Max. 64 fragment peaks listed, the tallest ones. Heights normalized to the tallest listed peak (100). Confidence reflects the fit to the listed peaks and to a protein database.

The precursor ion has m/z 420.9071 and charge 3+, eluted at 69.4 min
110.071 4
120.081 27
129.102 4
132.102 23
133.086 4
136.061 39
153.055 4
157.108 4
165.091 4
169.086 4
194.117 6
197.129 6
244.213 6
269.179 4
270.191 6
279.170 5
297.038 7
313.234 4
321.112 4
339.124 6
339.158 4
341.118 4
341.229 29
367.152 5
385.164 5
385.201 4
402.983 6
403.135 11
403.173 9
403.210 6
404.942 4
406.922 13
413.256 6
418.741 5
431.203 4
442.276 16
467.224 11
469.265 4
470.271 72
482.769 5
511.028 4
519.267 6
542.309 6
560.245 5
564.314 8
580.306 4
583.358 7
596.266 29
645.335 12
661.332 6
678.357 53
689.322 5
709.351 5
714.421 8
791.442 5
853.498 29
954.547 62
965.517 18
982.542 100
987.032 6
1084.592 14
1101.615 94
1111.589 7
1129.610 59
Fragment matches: 132.102 y1, 279.170 y2, 564.314 y4, 678.357 y5, 791.442 y6, 270.191 b2, 341.229 b3, 470.271 b4, 583.358 b5, 853.498 b7, 982.542 b8, 1129.610 b9, 661.332 y5-NH3, 418.741 b7-NH3++, 965.517 b8-NH3, 482.769 b8-H2O++, 1111.589 b9-H2O, 313.234 a3, 442.276 a4, 954.547 a8, 1101.615 a9, 120.081 imm. F
Suggested sequence: RLAEINREFL (0.99)
Modified residues: none | Calculated monoisotopic mass: 1259.6986 Da | Precursor mass error: +0.7 ppm | Intensity explained: 68% | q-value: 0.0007 | Source protein: Allograft inflammatory factor 1-like (AIF1L, Q9BQI0) | Residues: 25-34 | Protein's organism: Homo sapiens | Order not fixed by the main ion series: R1-L2

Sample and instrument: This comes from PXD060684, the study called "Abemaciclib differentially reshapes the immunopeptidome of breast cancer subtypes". This sample is of Homo sapiens origin. Conditions of this sample: strain: CAMA-1; material: cell line; health: breast adenocarcinoma (HR+); treatment: abemaciclib. Keep in mind that nobody digested this sample with a protease before measuring it. Data were collected on LTQ FT.